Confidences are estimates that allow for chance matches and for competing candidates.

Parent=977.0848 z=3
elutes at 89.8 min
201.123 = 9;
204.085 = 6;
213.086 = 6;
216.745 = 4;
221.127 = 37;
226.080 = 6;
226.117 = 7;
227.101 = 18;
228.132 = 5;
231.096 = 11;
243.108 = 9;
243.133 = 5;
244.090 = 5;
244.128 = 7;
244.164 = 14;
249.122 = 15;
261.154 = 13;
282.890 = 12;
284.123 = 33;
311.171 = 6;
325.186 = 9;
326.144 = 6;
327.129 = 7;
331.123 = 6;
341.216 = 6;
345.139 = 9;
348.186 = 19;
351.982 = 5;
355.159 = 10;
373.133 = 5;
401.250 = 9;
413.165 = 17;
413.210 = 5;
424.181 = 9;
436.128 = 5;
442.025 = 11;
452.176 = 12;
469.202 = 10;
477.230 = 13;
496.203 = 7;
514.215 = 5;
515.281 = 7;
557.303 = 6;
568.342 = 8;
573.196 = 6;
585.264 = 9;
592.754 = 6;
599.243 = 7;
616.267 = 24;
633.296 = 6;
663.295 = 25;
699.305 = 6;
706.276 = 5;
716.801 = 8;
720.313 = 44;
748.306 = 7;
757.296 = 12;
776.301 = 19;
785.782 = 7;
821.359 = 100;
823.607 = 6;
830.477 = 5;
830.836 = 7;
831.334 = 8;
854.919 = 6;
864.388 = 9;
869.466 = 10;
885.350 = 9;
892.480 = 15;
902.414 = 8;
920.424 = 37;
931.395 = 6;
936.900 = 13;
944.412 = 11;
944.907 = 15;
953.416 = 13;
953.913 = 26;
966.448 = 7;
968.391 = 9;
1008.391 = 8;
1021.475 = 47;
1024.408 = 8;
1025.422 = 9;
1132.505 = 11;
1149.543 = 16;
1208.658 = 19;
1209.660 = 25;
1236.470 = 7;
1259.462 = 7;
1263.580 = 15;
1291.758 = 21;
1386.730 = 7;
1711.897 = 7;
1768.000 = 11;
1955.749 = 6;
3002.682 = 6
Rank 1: TFPADANFC[+57.0215]PEGETENQTVTGGEESNK
Match probability: 99%
Modifications: carbamidomethylation on C9 | Chemical formula: C121H181N33O50S | Monoisotopic mass: 2928.2356 Da | Precursor mass error: -1.0 ppm | Source protein: Clustered mitochondria protein homolog (si:ch211-166a6.5, A0A671VX12) | Position in protein: 563-589
Ion assignments: 821.359 = y8; 1021.475 = y10; 720.313 = y7; 920.424 = y9; 221.127 = a2; 284.123 = internal-PAD; 953.913 = y18++ 13C; 663.295 = y6; 616.267 = internal-PADANF; 348.186 = y3; 227.101 = internal-PE; 413.165 = internal-PEGE; 1149.543 = y11; 249.122 = b2; 1263.580 = y12; 944.907 = y18-NH3++; 477.230 = y4; 953.416 = y18++; 261.154 = y2; 1132.505 = y11-NH3; 944.412 = y18-H2O++; 231.096 = internal-ET; 469.202 = internal-PADAN; 355.159 = internal-PADA; 585.264 = b6-H2O; 345.139 = internal-TEN; 201.123 = internal-TV; 864.388 = b8; 243.108 = internal-NQ; 902.414 = y9-H2O; 1024.408 = b9; 244.128 = y2-NH3; 327.129 = internal-TEN-H2O; 699.305 = b7-H2O; 331.123 = internal-ESN; 226.080 = internal-EN-H2O; 213.086 = internal-ET-H2O; 244.090 = internal-EN; 373.133 = internal-GGEE; 514.215 = internal-PEGET

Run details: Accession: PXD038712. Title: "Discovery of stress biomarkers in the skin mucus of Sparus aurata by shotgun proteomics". The material is from Sparus aurata. Conditions of this sample: material: skin mucus; treatment: hypoxia. Proteins were cut into peptides with trypsin. Note that the instrument was Q Exactive.